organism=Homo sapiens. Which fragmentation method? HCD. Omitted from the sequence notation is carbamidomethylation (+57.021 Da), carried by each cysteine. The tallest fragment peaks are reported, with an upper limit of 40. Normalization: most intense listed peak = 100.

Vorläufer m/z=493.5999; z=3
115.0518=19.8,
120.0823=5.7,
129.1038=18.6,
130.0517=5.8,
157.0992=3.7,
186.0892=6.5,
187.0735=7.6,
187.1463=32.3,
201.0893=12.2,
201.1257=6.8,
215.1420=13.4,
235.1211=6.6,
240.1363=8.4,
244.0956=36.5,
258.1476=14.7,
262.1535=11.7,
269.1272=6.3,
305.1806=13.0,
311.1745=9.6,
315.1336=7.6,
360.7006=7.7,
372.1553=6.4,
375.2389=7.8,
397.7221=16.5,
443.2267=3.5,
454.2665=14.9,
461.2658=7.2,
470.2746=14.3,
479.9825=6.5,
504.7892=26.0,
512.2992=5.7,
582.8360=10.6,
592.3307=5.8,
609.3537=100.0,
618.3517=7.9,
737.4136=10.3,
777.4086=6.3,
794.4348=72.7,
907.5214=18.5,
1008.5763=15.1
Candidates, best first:
  GGEAGVTLGQPHLSR 99%
PTMs: none
Elemental formula: C62H103N21O21
Monoisotopic mass: 1477.7637 Da
Mass error: +9.5 ppm
Explained intensity: 90%
Bonds covered: 12 of 14
Precursor neutral mass: 1477.778 Da
Order taken from the database: S14-R15
Assigned peaks: 115.0518 [b2], 129.1038 [GV-CO internal], 157.0992 [GV internal], 186.0892 [GQ internal], 187.0735 [GE internal], 187.1463 [TL-CO internal], 201.0893 [EA internal], 201.1257 [VT internal], 215.1420 [TL internal], 235.1211 [PH internal], 240.1363 [GVT-H2O internal], 244.0956 [b3], 258.1476 [GVT internal], 262.1535 [y2], 305.1806 [y5(2+)], 315.1336 [b4], 360.7006 [y6-NH3(2+)], 372.1553 [b5], 375.2389 [y3], 397.7221 [y7(2+)], 454.2665 [y8(2+)], 504.7892 [y9(2+)], 512.2992 [y4], 582.8360 [y11(2+)], 592.3307 [y5-NH3], 609.3537 [y5], 618.3517 [y12(2+)], 737.4136 [y6], 777.4086 [y7-NH3], 794.4348 [y7], 907.5214 [y8], 1008.5763 [y9]